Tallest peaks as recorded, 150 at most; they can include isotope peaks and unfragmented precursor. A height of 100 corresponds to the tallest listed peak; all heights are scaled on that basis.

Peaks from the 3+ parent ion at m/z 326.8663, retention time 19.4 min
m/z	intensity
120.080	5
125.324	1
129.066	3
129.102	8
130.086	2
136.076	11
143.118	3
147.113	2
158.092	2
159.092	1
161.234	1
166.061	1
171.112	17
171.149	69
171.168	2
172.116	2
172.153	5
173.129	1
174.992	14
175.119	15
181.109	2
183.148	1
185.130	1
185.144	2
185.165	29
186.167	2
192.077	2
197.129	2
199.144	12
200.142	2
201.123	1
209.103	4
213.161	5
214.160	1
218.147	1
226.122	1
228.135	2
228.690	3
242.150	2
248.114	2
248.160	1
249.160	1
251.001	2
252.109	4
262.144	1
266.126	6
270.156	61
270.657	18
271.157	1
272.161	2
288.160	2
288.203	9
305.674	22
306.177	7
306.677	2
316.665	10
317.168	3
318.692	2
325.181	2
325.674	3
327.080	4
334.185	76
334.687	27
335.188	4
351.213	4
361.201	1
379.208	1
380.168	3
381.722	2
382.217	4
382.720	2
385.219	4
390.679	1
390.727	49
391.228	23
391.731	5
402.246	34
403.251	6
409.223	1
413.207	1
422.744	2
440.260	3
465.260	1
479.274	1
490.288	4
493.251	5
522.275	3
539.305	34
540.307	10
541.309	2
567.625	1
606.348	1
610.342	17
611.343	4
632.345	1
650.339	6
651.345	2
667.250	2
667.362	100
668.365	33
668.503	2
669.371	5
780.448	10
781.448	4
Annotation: 175.119 y1, 288.203 y2, 402.246 y3, 539.305 y4, 270.156 y4^2, 610.342 y5, 305.674 y5^2, 667.362 y6, 334.185 y6^2, 780.448 y7, 390.727 y7^2, 440.260 y8^2, 199.144 b2, 158.092 y1-NH3, 385.219 y3-NH3, 522.275 y4-NH3, 650.339 y6-NH3, 382.217 y7-NH3^2, 171.149 a2, 129.066 internal GA, 143.118 internal LG-CO, 171.112 internal LG, 181.109 internal AH-CO, 185.165 internal VL-CO, 209.103 internal AH, 213.161 internal VL, 228.135 internal NL, 242.150 internal LGA, 252.109 internal HN, 266.126 internal GAH, 379.208 internal LGAH, 380.168 internal GAHN, 172.116 internal LG isotope, 172.153 a2 isotope, 186.167 internal VL-CO isotope, 270.657 y4^2 isotope, 271.157 y4^2 2nd isotope, 306.177 y5^2 isotope, 306.677 y5^2 2nd isotope, 334.687 y6^2 isotope, 335.188 y6^2 2nd isotope, 382.720 y7-NH3^2 isotope, 391.228 y7^2 isotope, 391.731 y7^2 2nd isotope, 403.251 y3 isotope, 540.307 y4 isotope, 541.309 y4 2nd isotope, 611.343 y5 isotope, 651.345 y6-NH3 isotope, 668.365 y6 isotope, 669.371 y6 2nd isotope, 781.448 y7 isotope
Candidate: VVLGAHNLR (99%)
Modified residues: none | Elemental formula: C43H75N15O11 | Calculated mass: 977.5770 Da | Bond coverage: 8 of 8 | From protein: Elastase, neutrophil expressed (ELANE, A0A8D1C199) | Protein positions: 82-90 | Protein's organism: Sus scrofa | Observed mass: 977.577 Da | Order not fixed by the main ion series: none

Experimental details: Proteins were proteolysed with trypsin. Spectra from Q Exactive HF, fragmentation method HCD.